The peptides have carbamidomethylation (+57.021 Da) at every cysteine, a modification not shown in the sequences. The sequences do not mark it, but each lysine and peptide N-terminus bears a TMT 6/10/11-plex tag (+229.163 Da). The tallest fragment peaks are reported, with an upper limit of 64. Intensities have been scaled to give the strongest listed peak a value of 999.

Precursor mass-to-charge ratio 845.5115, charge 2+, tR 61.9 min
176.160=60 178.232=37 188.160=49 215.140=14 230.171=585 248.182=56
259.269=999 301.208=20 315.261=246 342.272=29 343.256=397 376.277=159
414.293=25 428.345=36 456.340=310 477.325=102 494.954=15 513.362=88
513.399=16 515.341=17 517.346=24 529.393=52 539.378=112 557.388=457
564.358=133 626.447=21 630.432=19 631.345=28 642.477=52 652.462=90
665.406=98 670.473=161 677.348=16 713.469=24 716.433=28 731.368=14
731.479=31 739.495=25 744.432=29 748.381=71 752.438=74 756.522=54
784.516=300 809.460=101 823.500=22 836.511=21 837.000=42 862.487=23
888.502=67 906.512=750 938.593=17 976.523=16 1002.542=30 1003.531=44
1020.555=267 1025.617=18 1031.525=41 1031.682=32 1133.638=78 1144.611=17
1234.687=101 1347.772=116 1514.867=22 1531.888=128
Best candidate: ILTINPGSTSTK
Estimated probability: 99%
Calculated mass: 1689.0078 Da
Precursor error: +0.4 ppm
Matched intensity: 71%
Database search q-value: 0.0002
Source protein: Probable butyrate kinase (buk, P54532)
Protein positions: 10-21
Protein's organism: Bacillus subtilis
Peak identities:
y7 906.512
whole tag 230.171
b3 557.388
b1 343.256
b2 456.340
b5 784.516
y8 1020.555
a1 315.261
b4 670.473
y1 376.277
y3 564.358
y11 1347.772
b3-H2O 539.378
y2 477.325
y10 1234.687
y6 809.460
y4 665.406
b4-H2O 652.462
y9 1133.638
y5 752.438
y7-H2O 888.502
a5 756.522
a4 642.477
a3 529.393
y8-NH3 1003.531
p-NH3^2 837.000
a2 428.345
y8-H2O 1002.542
p-H2O^2 836.511
b8 1025.617
b7 938.593
internal LT 215.140

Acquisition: The origin of the sample is Bacillus subtilis PY79. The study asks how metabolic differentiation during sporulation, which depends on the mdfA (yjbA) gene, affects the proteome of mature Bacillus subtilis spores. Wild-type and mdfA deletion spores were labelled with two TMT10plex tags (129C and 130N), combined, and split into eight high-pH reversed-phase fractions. Sample details: strain: PY79; material: mature spores; extract: high pH reversed-phase peptide fraction; fraction: 7. Proteolysis was carried out with trypsin. The instrument used was Orbitrap Fusion.